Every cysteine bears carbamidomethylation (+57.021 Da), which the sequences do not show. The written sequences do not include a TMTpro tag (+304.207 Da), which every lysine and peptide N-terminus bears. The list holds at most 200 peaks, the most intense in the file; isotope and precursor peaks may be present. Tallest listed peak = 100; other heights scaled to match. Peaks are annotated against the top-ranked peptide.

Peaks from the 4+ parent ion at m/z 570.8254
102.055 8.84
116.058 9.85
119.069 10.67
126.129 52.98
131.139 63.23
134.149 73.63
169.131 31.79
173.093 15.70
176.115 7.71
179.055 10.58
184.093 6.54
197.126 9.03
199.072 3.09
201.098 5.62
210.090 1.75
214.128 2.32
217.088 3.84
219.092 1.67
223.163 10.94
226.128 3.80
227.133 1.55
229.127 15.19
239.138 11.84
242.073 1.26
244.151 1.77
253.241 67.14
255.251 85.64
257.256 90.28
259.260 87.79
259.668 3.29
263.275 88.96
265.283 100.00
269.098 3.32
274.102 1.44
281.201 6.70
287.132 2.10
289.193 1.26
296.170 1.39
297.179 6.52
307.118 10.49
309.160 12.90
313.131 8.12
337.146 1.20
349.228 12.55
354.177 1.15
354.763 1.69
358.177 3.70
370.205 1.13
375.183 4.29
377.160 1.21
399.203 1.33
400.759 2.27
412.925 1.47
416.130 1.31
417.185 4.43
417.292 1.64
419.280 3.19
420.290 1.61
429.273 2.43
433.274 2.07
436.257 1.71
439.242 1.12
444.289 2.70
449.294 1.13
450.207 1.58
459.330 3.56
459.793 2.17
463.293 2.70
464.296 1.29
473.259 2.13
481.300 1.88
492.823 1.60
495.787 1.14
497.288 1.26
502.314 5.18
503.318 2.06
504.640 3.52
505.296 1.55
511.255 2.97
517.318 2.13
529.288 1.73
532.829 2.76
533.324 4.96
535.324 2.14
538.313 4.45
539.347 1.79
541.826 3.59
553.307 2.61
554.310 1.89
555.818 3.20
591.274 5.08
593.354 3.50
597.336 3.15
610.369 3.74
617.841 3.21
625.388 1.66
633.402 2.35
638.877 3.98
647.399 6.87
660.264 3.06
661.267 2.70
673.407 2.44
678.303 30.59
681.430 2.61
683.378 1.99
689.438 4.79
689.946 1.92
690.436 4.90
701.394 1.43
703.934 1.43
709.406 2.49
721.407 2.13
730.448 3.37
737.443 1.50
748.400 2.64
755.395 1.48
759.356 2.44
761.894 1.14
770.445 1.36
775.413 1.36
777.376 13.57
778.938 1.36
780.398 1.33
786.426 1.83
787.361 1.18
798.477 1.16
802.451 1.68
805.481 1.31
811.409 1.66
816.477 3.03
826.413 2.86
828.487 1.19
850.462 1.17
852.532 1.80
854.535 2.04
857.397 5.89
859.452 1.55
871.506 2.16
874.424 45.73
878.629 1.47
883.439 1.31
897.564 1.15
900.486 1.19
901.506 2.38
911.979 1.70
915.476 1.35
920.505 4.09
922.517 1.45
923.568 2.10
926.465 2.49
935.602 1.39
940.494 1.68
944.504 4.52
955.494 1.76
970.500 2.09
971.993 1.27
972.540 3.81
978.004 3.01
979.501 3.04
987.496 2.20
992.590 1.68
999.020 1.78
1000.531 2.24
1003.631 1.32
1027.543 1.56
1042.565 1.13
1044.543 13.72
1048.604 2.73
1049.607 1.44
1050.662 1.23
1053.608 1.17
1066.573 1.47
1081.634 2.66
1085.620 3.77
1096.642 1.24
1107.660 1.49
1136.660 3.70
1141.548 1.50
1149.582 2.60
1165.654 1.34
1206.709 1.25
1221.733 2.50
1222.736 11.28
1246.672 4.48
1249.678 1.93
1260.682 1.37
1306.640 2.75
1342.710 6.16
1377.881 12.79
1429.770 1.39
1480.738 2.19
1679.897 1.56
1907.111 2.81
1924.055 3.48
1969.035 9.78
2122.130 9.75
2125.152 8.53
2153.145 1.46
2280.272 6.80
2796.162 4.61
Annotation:
| m/z | ion |
|---|---|
| 591.274 | y5 |
| 678.303 | y6 |
| 777.376 | y7 |
| 874.424 | y8 |
| 987.496 | y9 |
| 1044.543 | y10 |
| 689.438 | b3 |
| 412.925 | b5+++ |
| 647.399 | b6++ |
| 703.934 | b7++ |
| 1053.608 | b14++ |
| 287.132 | y2-NH3 |
| 358.177 | y3-NH3 |
| 759.356 | y7-H2O |
| 857.397 | y8-NH3 |
| 970.500 | y9-NH3 |
| 1141.548 | y11-H2O |
| 610.369 | b5-NH3++ |
| 638.877 | b6-NH3++ |
| 2280.272 | parent |
| 102.055 | immonium E |
| 126.129 | tag reporter |
| 131.139 | tag reporter |
| 134.149 | tag reporter |
Proposed peptides:
1. RLDKDGIPVSSEAER [90%]
PTMs: only the fixed ones; Elemental formula: C85[13C]14H168N24[15N]4O32; Theoretical neutral mass: 2279.2731 Da; Mass error: -0.2 ppm; Explained intensity: 24%; Bond coverage: 8 of 14; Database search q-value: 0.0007; Species: Cricetulus griseus; Precursor neutral mass: 2279.272 Da; Order taken from the database: R1-D3, K4-D5, S11-E14

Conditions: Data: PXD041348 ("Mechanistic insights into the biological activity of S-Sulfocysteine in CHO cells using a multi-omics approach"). Sample source (organism): Cricetulus griseus. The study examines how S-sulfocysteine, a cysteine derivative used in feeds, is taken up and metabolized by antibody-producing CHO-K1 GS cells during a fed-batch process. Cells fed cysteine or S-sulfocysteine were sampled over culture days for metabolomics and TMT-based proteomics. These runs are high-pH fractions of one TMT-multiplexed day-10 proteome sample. Conditions of this sample: run type: fraction series; strain: CHO-K1 GS; material: cells; extract: tryptic peptides, high pH reversed-phase fraction; fraction: fraction 2. The digesting enzyme was trypsin. The mass spectrometer was timsTOF Pro.